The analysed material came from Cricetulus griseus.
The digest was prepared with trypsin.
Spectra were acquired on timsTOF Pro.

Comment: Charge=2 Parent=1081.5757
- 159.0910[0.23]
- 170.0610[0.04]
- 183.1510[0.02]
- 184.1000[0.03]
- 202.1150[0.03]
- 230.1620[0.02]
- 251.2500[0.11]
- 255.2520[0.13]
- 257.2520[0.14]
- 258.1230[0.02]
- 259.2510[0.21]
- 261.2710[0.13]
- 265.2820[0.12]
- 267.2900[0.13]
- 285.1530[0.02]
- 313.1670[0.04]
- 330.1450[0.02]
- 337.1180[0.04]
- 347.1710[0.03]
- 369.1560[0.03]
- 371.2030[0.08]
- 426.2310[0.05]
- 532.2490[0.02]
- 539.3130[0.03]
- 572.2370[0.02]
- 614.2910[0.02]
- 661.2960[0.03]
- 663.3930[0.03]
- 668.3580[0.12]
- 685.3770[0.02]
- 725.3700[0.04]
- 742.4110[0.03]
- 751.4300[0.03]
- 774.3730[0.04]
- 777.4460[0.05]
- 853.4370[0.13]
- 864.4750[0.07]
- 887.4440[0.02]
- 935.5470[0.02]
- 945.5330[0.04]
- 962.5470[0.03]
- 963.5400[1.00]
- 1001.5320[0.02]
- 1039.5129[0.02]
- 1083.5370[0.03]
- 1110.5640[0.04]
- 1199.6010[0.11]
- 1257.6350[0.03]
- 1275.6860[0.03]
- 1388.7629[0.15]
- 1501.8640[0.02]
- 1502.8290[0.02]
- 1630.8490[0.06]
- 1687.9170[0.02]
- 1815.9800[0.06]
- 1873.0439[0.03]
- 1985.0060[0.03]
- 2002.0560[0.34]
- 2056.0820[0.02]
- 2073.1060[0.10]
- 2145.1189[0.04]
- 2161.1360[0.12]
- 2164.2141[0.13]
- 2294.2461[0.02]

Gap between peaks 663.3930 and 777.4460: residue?
A gap of 114.0530 fits asparagine (N), residue mass 114.0429.

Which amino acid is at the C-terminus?
Alanine, symbol A.

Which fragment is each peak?
m/z 963.5400: b7
m/z 2002.0560: b16
m/z 159.0910: imm. W
m/z 1388.7629: b11
m/z 668.3580: int. PSQILE
m/z 1199.6010: y11
m/z 2073.1060: b17
m/z 864.4750: b6
m/z 1815.9800: b15
m/z 777.4460: b5
m/z 426.2310: int. PSQI
m/z 945.5330: b7-H2O
m/z 774.3730: y7
m/z 1275.6860: b10
m/z 663.3930: b4
m/z 1985.0060: b16-NH3
m/z 661.2960: y6
m/z 347.1710: y3
m/z 935.5470: a7
m/z 2056.0820: b17-NH3
m/z 532.2490: y5
m/z 1501.8640: b12
m/z 1687.9170: b14
m/z 258.1230: int. WA
m/z 285.1530: int. GLN

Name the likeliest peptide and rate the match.
[TMTpro]-STGLNSVPSQILEGQWAA
Posterior probability: 0.99
Lower-ranked matches: none close

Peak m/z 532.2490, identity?
That peak, m/z 532.2490, is y5: the last 5 residues (GQWAA), charge 1+.